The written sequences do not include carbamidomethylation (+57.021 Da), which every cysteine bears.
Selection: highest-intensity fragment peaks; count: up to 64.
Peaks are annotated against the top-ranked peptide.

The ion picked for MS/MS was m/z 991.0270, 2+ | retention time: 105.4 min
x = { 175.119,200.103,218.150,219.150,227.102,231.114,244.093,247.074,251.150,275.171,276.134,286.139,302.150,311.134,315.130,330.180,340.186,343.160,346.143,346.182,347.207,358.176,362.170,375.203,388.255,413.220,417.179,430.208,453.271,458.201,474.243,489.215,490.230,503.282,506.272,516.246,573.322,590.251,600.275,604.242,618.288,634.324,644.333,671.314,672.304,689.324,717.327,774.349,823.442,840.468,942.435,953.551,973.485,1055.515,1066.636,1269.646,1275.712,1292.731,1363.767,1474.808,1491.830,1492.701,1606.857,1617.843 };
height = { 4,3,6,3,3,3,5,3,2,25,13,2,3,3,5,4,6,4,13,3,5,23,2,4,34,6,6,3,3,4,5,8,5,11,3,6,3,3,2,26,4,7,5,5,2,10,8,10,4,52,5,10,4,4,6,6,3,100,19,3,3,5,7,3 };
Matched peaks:
175.12 y1
200.10 internal QA
227.10 internal PE
244.09 internal DQ
276.13 b3
315.13 internal DQA
340.19 internal PEL
343.16 internal VDQ
346.18 y3
347.21 a4
362.17 internal FVD
375.20 b4
453.27 internal PELI
474.24 y4
490.23 b5
600.28 b6-H2O
618.29 b6
671.31 b7-H2O
672.30 b7-NH3
689.32 b7
823.44 y8-NH3
840.47 y8
953.55 y9
1066.64 y10
1275.71 y12-NH3
1292.73 y12
1363.77 y13
1474.81 y14-NH3
1491.83 y14
1606.86 y15
Candidate peptides:
* AGFVDQAPELIPVAVQGNR | near certain
PTMs: none | Chemical formula: C88H141N25O27 | Bonds covered: 11 of 18 | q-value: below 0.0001 | Organism: Ruegeria pomeroyi | Precursor neutral mass: 1980.039 Da | Order not shown by the fragments: A1-F3, P8-E9, P12-V15, G17-N18

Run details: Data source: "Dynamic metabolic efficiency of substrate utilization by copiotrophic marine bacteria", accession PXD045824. The study covers Alteromonas macleodii and Ruegeria pomeroyi DSS-3. Sample details: strain: DSS-3; material: cells; medium: glucose + acetate. Digestion of the proteins employed trypsin. Instrument used: Orbitrap Fusion.